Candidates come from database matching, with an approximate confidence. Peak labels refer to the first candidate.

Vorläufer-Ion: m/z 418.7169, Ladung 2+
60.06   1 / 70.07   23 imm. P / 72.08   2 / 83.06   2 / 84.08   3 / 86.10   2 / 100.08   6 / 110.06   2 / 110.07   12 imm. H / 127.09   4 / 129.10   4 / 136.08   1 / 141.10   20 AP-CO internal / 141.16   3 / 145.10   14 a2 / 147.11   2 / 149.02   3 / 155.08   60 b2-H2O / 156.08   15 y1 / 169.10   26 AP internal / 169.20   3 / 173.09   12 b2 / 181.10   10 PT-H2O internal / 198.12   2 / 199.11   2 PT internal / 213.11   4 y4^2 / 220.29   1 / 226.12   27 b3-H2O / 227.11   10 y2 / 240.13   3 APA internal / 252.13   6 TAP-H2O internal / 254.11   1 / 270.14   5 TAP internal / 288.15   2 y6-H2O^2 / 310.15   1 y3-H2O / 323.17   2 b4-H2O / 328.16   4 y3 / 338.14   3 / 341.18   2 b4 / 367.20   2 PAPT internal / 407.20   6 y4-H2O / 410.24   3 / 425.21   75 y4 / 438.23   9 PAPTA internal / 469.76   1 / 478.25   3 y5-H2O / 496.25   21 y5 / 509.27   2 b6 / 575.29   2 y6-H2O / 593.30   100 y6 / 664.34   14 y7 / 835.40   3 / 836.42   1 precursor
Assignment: ATAPAPTAH
How sure: very high
Also possible: n/a
PTMs: none | Molecular formula: C36H57N11O12 | Explained intensity: 91% | Source protein: Histone H1.10 (H1-10, Q92522) | Position in protein: 134-142 | Precursor neutral mass: 835.419 Da | Residues the ladder does not order: A1-T2

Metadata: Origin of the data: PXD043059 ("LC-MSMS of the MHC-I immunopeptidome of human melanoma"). Biological source: Homo sapiens. Conditions of this sample: extract: MHC class I immunoprecipitated peptides. No protease step here; the peptides were measured undigested. Instrument for these spectra: orbitrap.